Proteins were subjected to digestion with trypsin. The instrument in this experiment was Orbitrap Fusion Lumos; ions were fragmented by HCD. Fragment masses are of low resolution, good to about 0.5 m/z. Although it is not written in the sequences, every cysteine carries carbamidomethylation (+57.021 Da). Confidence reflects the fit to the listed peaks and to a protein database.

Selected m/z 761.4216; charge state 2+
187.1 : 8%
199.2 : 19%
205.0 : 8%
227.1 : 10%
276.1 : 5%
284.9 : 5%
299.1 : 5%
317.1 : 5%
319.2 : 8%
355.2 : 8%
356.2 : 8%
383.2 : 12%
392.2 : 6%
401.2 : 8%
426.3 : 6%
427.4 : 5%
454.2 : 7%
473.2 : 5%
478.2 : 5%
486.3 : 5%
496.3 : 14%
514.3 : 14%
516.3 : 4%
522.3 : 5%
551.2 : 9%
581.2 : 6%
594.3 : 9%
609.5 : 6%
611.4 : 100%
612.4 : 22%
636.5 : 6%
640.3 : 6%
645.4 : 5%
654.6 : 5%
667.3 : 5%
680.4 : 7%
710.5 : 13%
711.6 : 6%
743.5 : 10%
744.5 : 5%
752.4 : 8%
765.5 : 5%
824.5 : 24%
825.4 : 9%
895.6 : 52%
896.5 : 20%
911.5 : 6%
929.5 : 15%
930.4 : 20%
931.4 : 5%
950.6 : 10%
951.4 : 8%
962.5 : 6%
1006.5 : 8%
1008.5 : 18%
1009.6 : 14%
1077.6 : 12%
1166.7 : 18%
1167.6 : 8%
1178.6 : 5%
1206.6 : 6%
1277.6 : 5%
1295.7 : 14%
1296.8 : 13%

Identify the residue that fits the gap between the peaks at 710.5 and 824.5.
Gap 114.0: asparagine (N), residue mass 114.0.

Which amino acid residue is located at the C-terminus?
Arginine, i.e. R.

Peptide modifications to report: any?
Modifications to report: none.

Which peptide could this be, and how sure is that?
ILEGTIANVPPQGGR
Match confidence: high, 99%

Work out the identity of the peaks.
a2 199.2, b2 227.1, a5 486.3, b5-H2O or y5-H2O 496.3, y5 or b5 514.3, y6-NH3 594.3, b6-H2O 609.5, y6 611.4, y6 13C 612.4, b7-H2O 680.4, y7 710.5, y7 13C 711.6, parent-H2O++ 752.4, y8 824.5, y8 13C 825.4, y9 895.6, y9 13C 896.5, b9 911.5, y10 1008.5, y10 13C 1009.6, y12 1166.7, y12 13C 1167.6, y13-H2O 1277.6, y13 1295.7, y13 13C 1296.8

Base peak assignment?
mz=611.4; ion=y6; description=the last 6 residues (PPQGGR), charge 1+

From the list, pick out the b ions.
b2 and b9.